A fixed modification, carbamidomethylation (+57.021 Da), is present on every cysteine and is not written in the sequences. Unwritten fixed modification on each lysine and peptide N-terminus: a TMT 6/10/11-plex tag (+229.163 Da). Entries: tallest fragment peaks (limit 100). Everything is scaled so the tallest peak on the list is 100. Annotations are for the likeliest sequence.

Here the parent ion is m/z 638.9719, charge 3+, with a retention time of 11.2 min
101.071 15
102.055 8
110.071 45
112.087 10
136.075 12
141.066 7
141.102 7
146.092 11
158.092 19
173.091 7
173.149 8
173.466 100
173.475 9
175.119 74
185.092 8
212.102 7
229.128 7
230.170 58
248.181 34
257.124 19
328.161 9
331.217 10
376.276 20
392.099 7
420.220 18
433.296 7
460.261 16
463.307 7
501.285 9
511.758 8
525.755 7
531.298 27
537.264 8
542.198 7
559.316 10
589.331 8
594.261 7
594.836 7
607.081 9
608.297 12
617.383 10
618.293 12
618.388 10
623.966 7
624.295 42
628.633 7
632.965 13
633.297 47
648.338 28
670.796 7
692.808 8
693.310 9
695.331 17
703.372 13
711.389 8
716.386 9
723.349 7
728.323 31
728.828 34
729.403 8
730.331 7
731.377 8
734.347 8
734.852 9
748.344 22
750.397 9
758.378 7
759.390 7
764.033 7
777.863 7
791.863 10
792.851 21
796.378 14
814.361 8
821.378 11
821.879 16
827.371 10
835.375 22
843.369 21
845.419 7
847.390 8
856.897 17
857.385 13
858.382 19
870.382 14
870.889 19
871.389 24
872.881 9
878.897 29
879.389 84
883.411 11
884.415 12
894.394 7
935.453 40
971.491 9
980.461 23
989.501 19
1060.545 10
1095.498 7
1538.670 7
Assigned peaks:
* 175.119 = y1
* 537.264 = y5
* 608.297 = y6
* 695.331 = y7
* 796.378 = y8
* 883.411 = y9
* 980.461 = y10
* 1095.498 = y11
* 648.338 = b4
* 935.453 = b7
* 158.092 = y1-NH3
* 501.285 = b3-H2O
* 731.377 = b5-H2O
* 632.965 = p-H2O+++
* 633.297 = p-NH3+++
* 102.055 = imm. E
* 112.087 = imm. R-NH3
* 230.170 = cleaved tag
* 884.415 = y9 iso1
Ranked matches:
1. STTETADPSTSATSSSR, probable, 90%
Molecular formula: C72[13C]4H128N21[15N]O35
Theoretical neutral mass: 1913.9017 Da
Backbone bonds with an ion: 9 of 16
Protein's organism: Chaetomium thermophilum
Measured neutral mass: 1913.894 Da
Stretches of unproven order: S1-E4, T5-A6, T13-S16

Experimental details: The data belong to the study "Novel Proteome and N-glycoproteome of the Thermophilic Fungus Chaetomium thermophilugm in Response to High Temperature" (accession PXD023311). Species sampled: Thermochaetoides thermophila. Experimental condition: strain: CGMCC 3.17990; material: mycelium; medium: CCM medium; time: 3 days growth; temperature: 30, 50 and 55 °C mixed in one TMT set; fraction: 2. enzyme=trypsin. Tandem mass spectra were obtained on Q Exactive Plus by means of HCD fragmentation.